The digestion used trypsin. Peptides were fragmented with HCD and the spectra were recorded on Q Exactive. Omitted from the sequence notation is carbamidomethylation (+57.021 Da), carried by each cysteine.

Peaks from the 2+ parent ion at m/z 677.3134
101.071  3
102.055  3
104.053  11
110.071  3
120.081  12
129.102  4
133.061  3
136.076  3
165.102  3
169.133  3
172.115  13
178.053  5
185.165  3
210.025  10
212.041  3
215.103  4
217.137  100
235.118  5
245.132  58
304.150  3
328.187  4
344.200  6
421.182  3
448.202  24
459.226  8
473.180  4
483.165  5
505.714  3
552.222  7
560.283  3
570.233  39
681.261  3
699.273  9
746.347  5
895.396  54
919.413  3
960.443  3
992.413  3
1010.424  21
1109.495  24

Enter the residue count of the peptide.
The peptide is 12 residues long.

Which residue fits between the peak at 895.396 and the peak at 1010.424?
A difference of 115.028 is observed; it matches aspartate (D), residue mass 115.027.

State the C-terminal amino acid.
The residue is methionine (M).

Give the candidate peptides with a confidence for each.
MIVDPVEPHGEM 0.99

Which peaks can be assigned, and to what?
217.137 [a2], 245.132 [b2], 895.396 [y8], 570.233 [y5], 448.202 [y8^2], 1109.495 [y10], 1010.424 [y9], 104.053 [M immonium], 699.273 [y6], 459.226 [b4], 552.222 [y5-18], 344.200 [b3], 235.118 [PH internal], 473.180 [y4], 215.103 [VD internal], 328.187 [IVD internal], 681.261 [y6-18], 102.055 [E immonium], 505.714 [y9^2], 560.283 [PVEPH internal], 421.182 [EPHG internal], 110.071 [H immonium], 992.413 [y9-18]

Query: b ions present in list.
b2, b3 and b4.